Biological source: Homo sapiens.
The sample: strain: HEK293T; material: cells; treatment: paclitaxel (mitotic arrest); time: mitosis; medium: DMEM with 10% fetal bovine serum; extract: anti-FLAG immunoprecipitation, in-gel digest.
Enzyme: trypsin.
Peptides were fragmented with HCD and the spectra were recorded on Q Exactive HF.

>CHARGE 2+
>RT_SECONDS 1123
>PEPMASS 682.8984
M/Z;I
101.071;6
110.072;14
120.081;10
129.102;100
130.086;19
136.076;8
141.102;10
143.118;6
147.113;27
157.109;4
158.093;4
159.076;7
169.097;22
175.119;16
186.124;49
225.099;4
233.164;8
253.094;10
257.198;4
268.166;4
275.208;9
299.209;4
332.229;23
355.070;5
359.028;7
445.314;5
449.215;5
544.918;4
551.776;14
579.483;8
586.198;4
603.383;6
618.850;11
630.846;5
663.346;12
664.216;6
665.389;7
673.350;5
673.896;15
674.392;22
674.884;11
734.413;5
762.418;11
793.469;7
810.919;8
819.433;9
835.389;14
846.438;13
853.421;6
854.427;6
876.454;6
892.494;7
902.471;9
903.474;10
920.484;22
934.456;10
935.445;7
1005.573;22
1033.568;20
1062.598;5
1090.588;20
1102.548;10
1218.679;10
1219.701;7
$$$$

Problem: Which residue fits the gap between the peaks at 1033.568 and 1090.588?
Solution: Peak-to-peak difference 57.020; matches glycine (G), residue mass 57.021.

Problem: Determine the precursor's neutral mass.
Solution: First m/z − 1.00728, then × 2: 1363.782 Da.

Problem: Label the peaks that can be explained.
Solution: 129.102 y1-H2O, 147.113 y1, 332.229 y3, 1005.573 a9, 920.484 b8, 674.392 prec-H2O++ isotope, 1033.568 b9, 1090.588 b10, 130.086 y1-NH3, 673.896 prec-H2O++, 663.346 b5, 762.418 b6, 903.474 b8-H2O isotope, 1218.679 b11, 902.471 b8-H2O, 819.433 b7, 275.208 y2, 136.076 imm. Y, 892.494 a8, 603.383 y6, 445.314 y4, 1062.598 a10, 449.215 b3, 299.209 IGK internal, 257.198 y2-H2O

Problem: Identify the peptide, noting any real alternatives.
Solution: RYETLVGTIGKK (prob. 99%)

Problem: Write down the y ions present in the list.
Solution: y1, y2, y3, y4 and y6.

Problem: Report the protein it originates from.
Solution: M-phase phosphoprotein 6 (MPHOSPH6, Q99547), residues 117 to 128.

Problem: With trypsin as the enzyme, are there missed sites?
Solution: missed=2; after R1 and K11.

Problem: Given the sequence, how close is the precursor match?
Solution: Error -0.1 ppm vs. calculated m/z 682.8985.